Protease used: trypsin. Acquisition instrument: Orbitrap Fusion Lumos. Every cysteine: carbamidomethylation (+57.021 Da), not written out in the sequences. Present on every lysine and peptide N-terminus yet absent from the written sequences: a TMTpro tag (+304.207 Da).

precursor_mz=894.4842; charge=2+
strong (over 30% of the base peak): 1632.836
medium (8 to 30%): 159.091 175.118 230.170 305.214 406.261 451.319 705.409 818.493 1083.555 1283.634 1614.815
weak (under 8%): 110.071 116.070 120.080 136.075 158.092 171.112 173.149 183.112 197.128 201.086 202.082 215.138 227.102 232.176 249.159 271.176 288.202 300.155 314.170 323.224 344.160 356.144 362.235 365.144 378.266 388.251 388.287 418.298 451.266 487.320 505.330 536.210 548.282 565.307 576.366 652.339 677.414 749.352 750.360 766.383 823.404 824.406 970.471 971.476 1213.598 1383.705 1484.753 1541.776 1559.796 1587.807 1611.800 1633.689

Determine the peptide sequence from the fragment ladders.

For the precursor at m/z 894.4842 in charge state 2+, the neutral mass is 1786.954 Da.

The y series goes from the C-terminus, and its starting value is water plus a proton (19.018):
y1 175.118: +156.100 = R
y2 288.202: +113.084 = L/I
y3 451.266: +163.064 = Y
y4 565.307: +114.041 = N
y5 652.339: +87.032 = S
y6 766.383: +114.044 = N
y7 823.404: +57.021 = G
y8 970.471: +147.067 = F
y9 1083.555: +113.084 = L/I
y11 1283.634: +200.079 = possibly A + E (order not shown)
Remaining mass between the last y ion and MH+: 504.33 = possibly L/I + S, or T + V, after taking off the terminal +304.21 (order not shown)

b ladder from the N-terminus, baseline proton = 1.007:
b1 406.261: +405.254 = T with the terminal +304.21
b2 505.330: +99.069 = V
b3 576.366: +71.036 = A
b4 705.409: +129.043 = E
b5 818.493: +113.084 = L/I

The match is the peptide TVAEIFGNSNYLR. Its calculated mass is 1786.954 Da. The ladders do not distinguish L from I.

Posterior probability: 99%
Peak labels:
| m/z | ion |
|---|---|
| 175.118 | y1 |
| 288.202 | y2 |
| 451.266 | y3 |
| 565.307 | y4 |
| 652.339 | y5 |
| 766.383 | y6 |
| 823.404 | y7 |
| 970.471 | y8 |
| 1083.555 | y9 |
| 1283.634 | y11 |
| 406.261 | b1 |
| 505.330 | b2 |
| 576.366 | b3 |
| 705.409 | b4 |
| 818.493 | b5 |
| 158.092 | y1-NH3 |
| 271.176 | y2-NH3 |
| 548.282 | y4-NH3 |
| 749.352 | y6-NH3 |
| 487.320 | b2-H2O |
| 378.266 | a1 |
| 677.414 | a4 |
| 300.155 | int(VAE) |
| 314.170 | int(AEI) |
| 365.144 | int(SNY) |
| 120.080 | Imm-F |
| 136.075 | Imm-Y |
| 305.214 | cleaved tag |
| 971.476 | y8 M+1 |